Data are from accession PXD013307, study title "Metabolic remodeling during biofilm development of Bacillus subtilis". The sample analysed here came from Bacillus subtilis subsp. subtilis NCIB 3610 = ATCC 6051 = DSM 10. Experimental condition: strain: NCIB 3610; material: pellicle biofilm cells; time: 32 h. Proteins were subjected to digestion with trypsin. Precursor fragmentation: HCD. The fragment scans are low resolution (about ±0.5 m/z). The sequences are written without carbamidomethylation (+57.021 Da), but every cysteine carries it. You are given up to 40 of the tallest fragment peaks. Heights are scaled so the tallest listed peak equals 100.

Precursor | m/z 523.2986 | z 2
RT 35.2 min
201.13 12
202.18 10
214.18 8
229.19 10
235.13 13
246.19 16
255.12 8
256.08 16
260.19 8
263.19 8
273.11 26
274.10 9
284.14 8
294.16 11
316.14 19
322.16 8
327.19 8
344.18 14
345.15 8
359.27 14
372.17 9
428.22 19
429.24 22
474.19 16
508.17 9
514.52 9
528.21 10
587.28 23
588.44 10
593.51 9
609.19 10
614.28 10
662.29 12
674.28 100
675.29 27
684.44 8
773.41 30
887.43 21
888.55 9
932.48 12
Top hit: ASNVSIDLVK - 0.99
Modifications: none
Molecular formula: C45H80N12O16
Theoretical neutral mass: 1044.5815 Da
Precursor error: +1.1 ppm
Backbone bonds with an ion: 7 of 9
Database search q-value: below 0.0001
Protein match: Putative carboxypeptidase YocD (yocD, O35046)
Neutral mass: 1044.583 Da
Residues whose order the peaks leave open: A1-S2, V9-K10
Matched peaks:
201.13 12 [?]
202.18 10 [?]
214.18 8 [?]
229.19 10 [?]
235.13 13 [?]
246.19 16 [y2]
255.12 8 [b3-H2O]
256.08 16 [b3-NH3]
260.19 8 [?]
263.19 8 [?]
273.11 26 [b3]
274.10 9 [?]
284.14 8 [?]
294.16 11 [y5 2+]
316.14 19 [?]
322.16 8 [?]
327.19 8 [?]
344.18 14 [a4]
345.15 8 [?]
359.27 14 [y3]
372.17 9 [b4]
428.22 19 [?]
429.24 22 [?]
474.19 16 [y4]
508.17 9 [?]
514.52 9 [parent-H2O 2+]
528.21 10 [?]
587.28 23 [y5]
588.44 10 [y5 iso1]
593.51 9 [?]
609.19 10 [?]
614.28 10 [?]
662.29 12 [?]
674.28 100 [y6]
675.29 27 [y6 iso1]
684.44 8 [?]
773.41 30 [y7]
887.43 21 [y8]
888.55 9 [y8 iso1]
932.48 12 [?]